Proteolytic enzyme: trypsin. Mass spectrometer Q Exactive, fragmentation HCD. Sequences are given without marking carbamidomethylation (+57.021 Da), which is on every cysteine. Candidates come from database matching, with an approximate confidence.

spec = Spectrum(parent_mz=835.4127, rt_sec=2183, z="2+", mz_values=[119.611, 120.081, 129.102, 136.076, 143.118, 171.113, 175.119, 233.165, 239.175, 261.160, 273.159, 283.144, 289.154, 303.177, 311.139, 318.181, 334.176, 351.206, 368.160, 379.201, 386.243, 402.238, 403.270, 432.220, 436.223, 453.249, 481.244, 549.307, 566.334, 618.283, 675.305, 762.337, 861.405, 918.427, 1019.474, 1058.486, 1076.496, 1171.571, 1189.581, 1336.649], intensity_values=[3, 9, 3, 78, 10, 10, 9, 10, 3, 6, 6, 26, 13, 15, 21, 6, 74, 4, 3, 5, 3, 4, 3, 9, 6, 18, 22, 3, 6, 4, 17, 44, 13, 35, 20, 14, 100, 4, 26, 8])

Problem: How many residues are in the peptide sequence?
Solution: 17 residues.

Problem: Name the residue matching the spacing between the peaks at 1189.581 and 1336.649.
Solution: gap=147.068; residue=phenylalanine (F); residue mass=147.068

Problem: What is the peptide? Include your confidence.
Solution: GIYFIGTGVSGGEEGAR 99%

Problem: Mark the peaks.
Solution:
- 120.081: Imm-F
- 136.076: Imm-Y
- 143.118: a(2)
- 171.113: b(2)
- 175.119: y(1)
- 233.165: internal FI-CO
- 261.160: internal FI
- 283.144: internal YF-CO
- 303.177: y(3)
- 311.139: internal YF
- 318.181: internal FIG
- 334.176: b(3)
- 432.220: y(4)
- 453.249: a(4)
- 481.244: b(4)
- 618.283: y(6)
- 675.305: y(7)
- 762.337: y(8)
- 861.405: y(9)
- 918.427: y(10)
- 1019.474: y(11)
- 1058.486: y(12)-H2O
- 1076.496: y(12)
- 1171.571: y(13)-H2O
- 1189.581: y(13)
- 1336.649: y(14)

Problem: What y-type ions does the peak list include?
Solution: y1, y3, y4, y6, y7, y8, y9, y10, y11, y12, y13 and y14.

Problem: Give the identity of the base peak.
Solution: The signal at m/z 1076.496 corresponds to y(12), namely the last 12 residues (GTGVSGGEEGAR), charge 1+.